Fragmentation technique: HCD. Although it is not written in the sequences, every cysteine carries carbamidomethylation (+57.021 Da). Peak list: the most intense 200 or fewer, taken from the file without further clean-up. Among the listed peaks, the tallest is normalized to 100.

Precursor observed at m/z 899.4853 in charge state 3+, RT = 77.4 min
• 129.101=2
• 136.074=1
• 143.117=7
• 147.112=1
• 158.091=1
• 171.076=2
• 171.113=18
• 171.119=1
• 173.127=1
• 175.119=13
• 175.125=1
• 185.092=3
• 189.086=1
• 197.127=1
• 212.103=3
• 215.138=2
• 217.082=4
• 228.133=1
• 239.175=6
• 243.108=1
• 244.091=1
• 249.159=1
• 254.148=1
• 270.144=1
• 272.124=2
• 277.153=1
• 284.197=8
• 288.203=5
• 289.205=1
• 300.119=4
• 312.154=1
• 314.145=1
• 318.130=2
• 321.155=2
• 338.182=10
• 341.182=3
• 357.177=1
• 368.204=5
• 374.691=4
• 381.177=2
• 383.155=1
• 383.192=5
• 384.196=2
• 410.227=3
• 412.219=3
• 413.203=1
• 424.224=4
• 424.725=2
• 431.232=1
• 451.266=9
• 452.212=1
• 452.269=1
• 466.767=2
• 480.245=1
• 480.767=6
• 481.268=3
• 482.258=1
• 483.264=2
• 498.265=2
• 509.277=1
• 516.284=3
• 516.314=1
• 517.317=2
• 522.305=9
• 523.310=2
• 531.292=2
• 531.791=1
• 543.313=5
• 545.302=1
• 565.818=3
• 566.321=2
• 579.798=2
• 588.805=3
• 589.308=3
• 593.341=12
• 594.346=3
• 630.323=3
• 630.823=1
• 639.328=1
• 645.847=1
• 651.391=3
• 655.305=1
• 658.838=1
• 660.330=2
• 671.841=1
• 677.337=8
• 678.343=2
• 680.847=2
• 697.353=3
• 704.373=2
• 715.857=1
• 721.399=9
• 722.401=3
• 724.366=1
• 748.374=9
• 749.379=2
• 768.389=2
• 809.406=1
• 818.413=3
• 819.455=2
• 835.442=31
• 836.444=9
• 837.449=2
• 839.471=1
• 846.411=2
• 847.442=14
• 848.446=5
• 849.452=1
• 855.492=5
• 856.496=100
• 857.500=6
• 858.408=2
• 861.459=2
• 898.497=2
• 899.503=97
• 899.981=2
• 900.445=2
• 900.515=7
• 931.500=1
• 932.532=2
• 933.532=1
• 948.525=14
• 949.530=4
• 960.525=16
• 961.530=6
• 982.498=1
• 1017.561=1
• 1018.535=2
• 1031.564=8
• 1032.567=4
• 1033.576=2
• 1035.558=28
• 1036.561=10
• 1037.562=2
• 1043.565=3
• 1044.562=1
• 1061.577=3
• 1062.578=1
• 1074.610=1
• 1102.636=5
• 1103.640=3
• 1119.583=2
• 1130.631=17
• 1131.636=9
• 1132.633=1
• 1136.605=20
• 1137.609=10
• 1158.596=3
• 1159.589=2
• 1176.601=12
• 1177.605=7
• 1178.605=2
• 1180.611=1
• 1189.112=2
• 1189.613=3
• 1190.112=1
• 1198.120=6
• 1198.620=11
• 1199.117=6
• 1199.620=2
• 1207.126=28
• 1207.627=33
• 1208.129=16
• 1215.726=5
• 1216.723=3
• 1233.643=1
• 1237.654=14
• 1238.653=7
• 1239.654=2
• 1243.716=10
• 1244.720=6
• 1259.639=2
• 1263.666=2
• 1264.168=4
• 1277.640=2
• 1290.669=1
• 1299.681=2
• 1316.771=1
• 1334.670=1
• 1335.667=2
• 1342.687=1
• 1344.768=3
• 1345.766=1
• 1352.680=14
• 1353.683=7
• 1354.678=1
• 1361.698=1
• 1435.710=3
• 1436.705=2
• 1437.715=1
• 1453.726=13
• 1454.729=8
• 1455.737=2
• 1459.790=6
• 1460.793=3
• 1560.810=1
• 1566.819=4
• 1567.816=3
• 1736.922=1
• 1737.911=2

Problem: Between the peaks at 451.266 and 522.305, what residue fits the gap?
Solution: Taking the difference yields 71.039, in agreement with alanine (A), residue mass 71.037.

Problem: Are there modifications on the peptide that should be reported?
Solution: The answer is no.

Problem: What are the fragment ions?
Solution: 136.07 Imm-Y, 143.12 a2, 158.09 y1-NH3, 171.08 internal TS-H2O, 171.11 b2, 175.12 y1, 189.09 internal TS, 197.13 internal LT-H2O, 212.10 internal PN, 215.14 internal LT, 217.08 internal TD, 228.13 internal LN, 243.11 internal NQ, 249.16 internal LY-CO, 277.15 internal LY, 284.20 b3, 300.12 internal TDT-H2O, 314.15 internal NQA, 318.13 internal TDT, 321.16 y2-NH3, 338.18 y2, 368.20 internal PNR, 381.18 internal PPDA, 383.19 internal PDAV, 384.20 internal PDAV M+1, 451.27 y3, 452.27 y3 M+1, 480.25 internal PPDAV, 480.77 b9²⁺, 481.27 b9²⁺ M+1, 509.28 y9-H2O²⁺, 516.28 b10²⁺, 522.31 y4, 523.31 y4 M+1, 565.82 b11²⁺, 566.32 b11²⁺ M+1, 593.34 y5, 594.35 y5 M+1, 651.39 b6, 677.34 internal PNRPPD, 678.34 internal PNRPPD M+1, 704.37 y6-NH3, 721.40 y6, 722.40 y6 M+1, 818.41 y7-NH3, 835.44 y7, 836.44 y7 M+1, 837.45 y7 M+2, 931.50 b18²⁺, 932.53 a9, 933.53 a9 M+1, 948.53 y8, 949.53 y8 M+1, 960.53 b9, 961.53 b9 M+1, 1018.54 y9-NH3, 1031.56 b10, 1032.57 b10 M+1, 1033.58 b10 M+2, 1035.56 y9, 1036.56 y9 M+1, 1037.56 y9 M+2, 1102.64 a11, 1103.64 a11 M+1, 1119.58 y10-NH3, 1130.63 b11, 1131.64 b11 M+1, 1132.63 b11 M+2, 1136.61 y10, 1137.61 y10 M+1, 1158.60 y21²⁺, 1198.12 y22-H2O²⁺, 1198.62 y22-NH3²⁺, 1199.12 y22-NH3²⁺ M+1, 1199.62 y22-NH3²⁺ M+2, 1207.13 y22²⁺, 1207.63 y22²⁺ M+1, 1208.13 y22²⁺ M+2, 1215.73 a12, 1216.72 a12 M+1, 1237.65 y11, 1238.65 y11 M+1, 1239.65 y11 M+2, 1243.72 b12, 1244.72 b12 M+1, 1263.67 y23²⁺, 1264.17 y23²⁺ M+1, 1290.67 y24-NH3²⁺, 1316.77 a13, 1334.67 y12-H2O, 1335.67 y12-H2O M+1, 1344.77 b13, 1345.77 b13 M+1, 1352.68 y12, 1353.68 y12 M+1, 1354.68 y12 M+2, 1435.71 y13-H2O, 1436.71 y13-H2O M+1, 1437.72 y13-H2O M+2, 1453.73 y13, 1454.73 y13 M+1, 1455.74 y13 M+2, 1459.79 b14, 1460.79 b14 M+1, 1566.82 y14, 1567.82 y14 M+1, 1736.92 y16, 1737.91 y16 M+1

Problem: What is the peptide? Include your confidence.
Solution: VAIPNRPPDAVLTDTTSLNQAALYR
P(correct): 99%

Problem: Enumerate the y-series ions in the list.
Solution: y1, y2, y3, y4, y5, y6, y7, y8, y9, y10, y11, y12, y13, y14, y16, y21, y22 and y23.

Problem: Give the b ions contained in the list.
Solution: b2, b3, b6, b9, b10, b11, b12, b13, b14 and b18.

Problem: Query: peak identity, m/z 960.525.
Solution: m/z: 960.525 | Ion: b9 | Description: the first 9 residues (VAIPNRPPD), charge 1+

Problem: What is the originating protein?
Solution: Peroxisomal multifunctional enzyme type 2 (HSD17B4, P51659), residues 482 to 506.